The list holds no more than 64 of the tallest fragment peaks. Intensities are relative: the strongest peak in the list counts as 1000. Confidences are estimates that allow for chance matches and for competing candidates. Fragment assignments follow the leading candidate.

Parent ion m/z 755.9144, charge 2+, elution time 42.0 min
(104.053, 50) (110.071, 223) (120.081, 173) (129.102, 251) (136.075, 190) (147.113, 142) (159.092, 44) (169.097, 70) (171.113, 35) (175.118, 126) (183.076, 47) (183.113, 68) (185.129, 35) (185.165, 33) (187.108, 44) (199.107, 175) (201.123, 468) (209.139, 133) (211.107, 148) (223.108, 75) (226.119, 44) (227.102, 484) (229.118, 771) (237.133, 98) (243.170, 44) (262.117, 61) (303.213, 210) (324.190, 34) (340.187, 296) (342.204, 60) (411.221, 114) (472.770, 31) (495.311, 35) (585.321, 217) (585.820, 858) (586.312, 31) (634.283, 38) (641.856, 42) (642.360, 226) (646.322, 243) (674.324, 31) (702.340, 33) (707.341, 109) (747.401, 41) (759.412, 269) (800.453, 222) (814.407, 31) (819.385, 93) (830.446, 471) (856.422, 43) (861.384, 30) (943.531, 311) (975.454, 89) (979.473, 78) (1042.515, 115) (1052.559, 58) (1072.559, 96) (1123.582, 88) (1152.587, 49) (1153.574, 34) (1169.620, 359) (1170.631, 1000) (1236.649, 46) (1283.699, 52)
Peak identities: 129.102 is y1-H2O, 147.113 is y1, 201.123 is a2, 211.107 is b2-H2O, 229.118 is b2, 303.213 is y2, 324.190 is b3-H2O, 340.187 is int(LPE), 342.204 is b3, 411.221 is int(PEIA), 585.321 is y10++, 641.856 is y11++, 646.322 is y5, 747.401 is parent-NH3++, 759.412 is y6, 830.446 is y7, 943.531 is y8, 1072.559 is y9, 1152.587 is y10-NH3, 1169.620 is y10
Plausible peptides:
#1 EVLPEIAINNDRK	99%
Chemical formula: C65H111N19O22; Matched intensity: 45%; Bond coverage: 9 of 12; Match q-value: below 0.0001; Protein's organism: Sordaria macrospora; Precursor neutral mass: 1509.814 Da; Residues whose order the peaks leave open: E1-V2, N9-D11

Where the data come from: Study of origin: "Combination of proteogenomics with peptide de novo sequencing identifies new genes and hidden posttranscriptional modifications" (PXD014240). The sample analysed here came from Sordaria macrospora. Conditions of this sample: strain: R19027 (wild type); genotype: wild type; genome: PRJNA391581; material: mycelium; time: 7 days; medium: BMM liquid medium; method: trypsin digestion, pH 8. enzyme=trypsin.